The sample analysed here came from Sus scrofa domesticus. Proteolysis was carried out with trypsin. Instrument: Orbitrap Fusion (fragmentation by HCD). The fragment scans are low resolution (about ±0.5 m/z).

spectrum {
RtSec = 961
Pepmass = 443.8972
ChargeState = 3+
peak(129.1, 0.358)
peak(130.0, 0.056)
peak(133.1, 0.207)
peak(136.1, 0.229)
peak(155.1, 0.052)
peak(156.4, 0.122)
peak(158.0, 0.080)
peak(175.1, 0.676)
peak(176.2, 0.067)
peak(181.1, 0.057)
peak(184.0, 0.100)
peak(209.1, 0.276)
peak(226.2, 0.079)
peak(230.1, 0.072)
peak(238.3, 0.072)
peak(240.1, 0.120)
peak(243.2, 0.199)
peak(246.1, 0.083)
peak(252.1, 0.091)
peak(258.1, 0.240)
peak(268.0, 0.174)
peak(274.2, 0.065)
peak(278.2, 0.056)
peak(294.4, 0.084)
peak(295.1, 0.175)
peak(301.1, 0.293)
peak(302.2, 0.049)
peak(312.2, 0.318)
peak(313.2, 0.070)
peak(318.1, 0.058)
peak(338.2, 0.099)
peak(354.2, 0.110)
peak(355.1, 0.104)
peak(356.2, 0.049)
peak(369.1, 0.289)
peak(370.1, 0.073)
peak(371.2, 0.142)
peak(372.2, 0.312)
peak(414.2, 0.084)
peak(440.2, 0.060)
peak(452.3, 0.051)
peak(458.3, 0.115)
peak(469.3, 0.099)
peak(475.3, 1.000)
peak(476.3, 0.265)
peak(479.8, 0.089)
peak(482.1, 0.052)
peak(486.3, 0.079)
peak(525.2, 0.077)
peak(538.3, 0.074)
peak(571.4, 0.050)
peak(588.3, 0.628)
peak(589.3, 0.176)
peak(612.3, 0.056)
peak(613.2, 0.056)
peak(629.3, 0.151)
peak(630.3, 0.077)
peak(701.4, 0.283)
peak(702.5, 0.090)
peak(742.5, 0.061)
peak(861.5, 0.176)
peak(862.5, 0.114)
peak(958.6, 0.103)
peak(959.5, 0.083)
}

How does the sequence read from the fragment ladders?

The precursor appears at m/z 443.8972 with charge 3+; its neutral mass is 1328.670 Da.

From the C-terminus, the y series, with water plus one proton (19.018) as its origin:
y1 175.1: +156.1 = R
y2 312.2: +137.1 = H
y3 475.3: +163.1 = Y
y4 588.3: +113.0 = L/I
y5 701.4: +113.1 = L/I
y6 861.5: +160.1 = C(+57.02)
y7 958.6: +97.1 = P
Last y ion to whole peptide (MH+): 371.1 = a stretch that the mass alone does not identify

Starting from a proton (1.007), the b series reads from the N-terminus:
b2 243.2: +242.2 = a gap (could be E + L/I, or K/Q + N, in either order)
b3 372.2: +129.0 = E
b4 469.3: +97.1 = P
b5 629.3: +160.0 = C(+57.02)
b6 742.5: +113.2 = L/I

These steps get as far as [242.2 Da]EPC[Carbamidomethyl]LLYHR, leaving the gaps open. Any L could be I.

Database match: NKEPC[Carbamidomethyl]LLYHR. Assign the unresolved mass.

242.2 = NK (calculated 242.138)
Whole peptide: calculated 1328.666 Da, measured 1328.670.

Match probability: 99%
Fragment assignments: 475.3 y3; 175.1 y1; 588.3 y4; 312.2 y2; 372.2 b3; 701.4 y5; 476.3 y3 isotope; 136.1 Y immonium; 243.2 b2; 589.3 y4 isotope; 861.5 y6; 295.1 y2-NH3 or y4++; 629.3 b5; 458.3 y3-NH3; 862.5 y6 isotope; 354.2 b3-H2O; 958.6 y7; 469.3 b4; 702.5 y5 isotope; 479.8 y7++; 630.3 b5 isotope; 238.3 y3++; 742.5 b6; 612.3 b5-NH3; 452.3 b4-NH3; 571.4 y4-NH3